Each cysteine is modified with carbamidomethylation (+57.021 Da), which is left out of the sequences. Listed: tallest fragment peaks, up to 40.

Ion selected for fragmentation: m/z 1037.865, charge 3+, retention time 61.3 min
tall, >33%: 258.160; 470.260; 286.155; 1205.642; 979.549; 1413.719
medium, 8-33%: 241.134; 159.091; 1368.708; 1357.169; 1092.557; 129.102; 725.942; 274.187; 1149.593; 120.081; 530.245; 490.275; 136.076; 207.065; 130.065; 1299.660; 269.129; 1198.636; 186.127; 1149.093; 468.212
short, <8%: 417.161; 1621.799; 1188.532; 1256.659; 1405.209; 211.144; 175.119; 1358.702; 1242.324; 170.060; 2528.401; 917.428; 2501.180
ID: WVLDSDVITQSLEEKYPEPPLTTPPEK [90%]
Mods: none
Calculated mass: 3110.5700 Da
Share of listed intensity explained: 72%
Backbone bonds with an ion: 10 of 26
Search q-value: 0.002
Observed mass: 3110.573 Da
Marked peaks: 258.160 a2, 470.260 y4, 286.155 b2, 1205.642 y11, 979.549 y9, 1413.719 y25^2+, 159.091 imm. W, 1368.708 y12, 1357.169 y24^2+, 1092.557 y19^2+, 129.102 y1-18, 1149.593 y20^2+ isotope, 490.275 y9^2+, 136.076 imm. Y, 1299.660 y23^2+, 1198.636 y21^2+, 1149.093 y20^2+, 417.161 DSDV internal, 1405.209 y25-17^2+, 211.144 PL internal

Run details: Conditions of this sample: organism: Brassica napus; material: rapeseed protein isolate; extract: alkaline extraction, acid precipitation, soluble at pH 7.2, ultrafiltration 3 kDa. The proteins had been digested by trypsin. MS2 spectra: HCD, acquired on Orbitrap Exploris 480.